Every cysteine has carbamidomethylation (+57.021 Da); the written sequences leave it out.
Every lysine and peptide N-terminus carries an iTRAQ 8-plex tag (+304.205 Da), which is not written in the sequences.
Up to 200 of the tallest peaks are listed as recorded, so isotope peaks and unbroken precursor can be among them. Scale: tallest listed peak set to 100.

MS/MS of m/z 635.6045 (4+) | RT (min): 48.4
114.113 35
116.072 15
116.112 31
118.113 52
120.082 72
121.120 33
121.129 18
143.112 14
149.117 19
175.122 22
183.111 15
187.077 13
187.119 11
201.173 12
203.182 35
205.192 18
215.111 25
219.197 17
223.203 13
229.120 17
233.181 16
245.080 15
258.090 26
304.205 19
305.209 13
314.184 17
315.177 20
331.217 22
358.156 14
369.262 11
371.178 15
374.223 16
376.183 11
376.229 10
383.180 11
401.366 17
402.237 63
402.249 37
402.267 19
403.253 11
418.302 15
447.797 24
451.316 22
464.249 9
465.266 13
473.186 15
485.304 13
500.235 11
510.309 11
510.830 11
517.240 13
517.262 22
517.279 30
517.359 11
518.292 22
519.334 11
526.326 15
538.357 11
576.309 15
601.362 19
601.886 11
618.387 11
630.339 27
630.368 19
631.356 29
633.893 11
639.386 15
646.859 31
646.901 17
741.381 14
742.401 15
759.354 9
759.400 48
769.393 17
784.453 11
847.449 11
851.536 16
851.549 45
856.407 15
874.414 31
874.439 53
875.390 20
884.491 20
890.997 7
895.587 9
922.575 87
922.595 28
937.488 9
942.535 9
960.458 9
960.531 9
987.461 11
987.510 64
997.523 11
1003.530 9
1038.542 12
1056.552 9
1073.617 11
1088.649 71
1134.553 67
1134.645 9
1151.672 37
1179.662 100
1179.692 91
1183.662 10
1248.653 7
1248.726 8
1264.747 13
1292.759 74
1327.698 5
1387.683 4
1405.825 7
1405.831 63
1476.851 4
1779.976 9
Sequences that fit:
1. KNAPCILFIDEIDAVGR (secure)
Elemental formula: C99[13C]14H187N29[15N]2O32S; Precursor error: -7.9 ppm; Cleavages seen: 13 of 16; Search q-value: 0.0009; Source protein: AAA+ ATPase domain-containing protein (AFG3L2, A0ABI7W9F3); Taxon: Felis catus; Precursor neutral mass: 2538.389 Da; Residues whose order the peaks leave open: P4-C5, A14-G16
What each peak is: reporter at 114.113; reporter at 116.112; reporter at 118.113; reporter at 121.120; y1 at 175.122; y2-NH3 at 215.111; y3-NH3 at 314.184; b1^2 at 369.262; int. PCI at 371.178; y4 at 402.249; y4 isotope at 403.253; int. DEID at 473.186; y5 at 517.279; y6 at 630.368; parent-NH3^4 at 631.356; y7-H2O at 741.381; y7 at 759.400; b2 at 851.549; y8-H2O at 856.407; y8 at 874.439; b3 at 922.595; y9 at 987.510; b5 at 1179.662; b6 at 1292.759; b7 at 1405.831

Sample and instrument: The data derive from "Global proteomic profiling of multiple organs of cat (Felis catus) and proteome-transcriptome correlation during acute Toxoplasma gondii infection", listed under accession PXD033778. The biological material was derived from Felis catus. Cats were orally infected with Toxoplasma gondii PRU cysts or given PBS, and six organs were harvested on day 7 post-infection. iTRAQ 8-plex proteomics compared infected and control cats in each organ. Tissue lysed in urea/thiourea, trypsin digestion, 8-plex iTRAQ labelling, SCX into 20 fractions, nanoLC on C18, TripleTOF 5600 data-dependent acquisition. The sample: time: 7 days post-infection. Digestion was done with trypsin. Instrument of acquisition: TripleTOF 5600.